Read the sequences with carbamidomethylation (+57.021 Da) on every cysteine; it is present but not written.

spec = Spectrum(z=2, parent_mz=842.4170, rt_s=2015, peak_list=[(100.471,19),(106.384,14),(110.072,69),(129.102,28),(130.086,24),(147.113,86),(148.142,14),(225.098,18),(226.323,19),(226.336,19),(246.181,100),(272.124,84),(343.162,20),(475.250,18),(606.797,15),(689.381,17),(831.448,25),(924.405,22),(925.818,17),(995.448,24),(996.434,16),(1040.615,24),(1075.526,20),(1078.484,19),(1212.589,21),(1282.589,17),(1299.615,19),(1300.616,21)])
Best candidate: (carb)-DLLSHEDAATLNDVK [75%]; or none of these [25%]
Fragment assignments: immonium H 110.072; y1-H2O 129.102; y1-NH3 130.086; y1 147.113; internal-SH 225.098; y2 246.181; b2 272.124; internal-LND 343.162; y4 475.250; y11++ 606.797; y6 689.381; y8 831.448; b8 924.405; b9 995.448; y10 1075.526; b10-H2O 1078.484; y11 1212.589; y12-NH3 1282.589; y12 1299.615; y12 isotope 1300.616

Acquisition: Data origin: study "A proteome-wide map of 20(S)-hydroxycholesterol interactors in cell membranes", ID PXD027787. The biological source of the sample is Mus musculus. Experimental condition: strain: NIH3T3; material: cell lysate; extract: biotinylated 20(S)-hydroxycholesterol probe pulldown. Protease for the digest: trypsin. For these spectra the fragmentation method was HCD.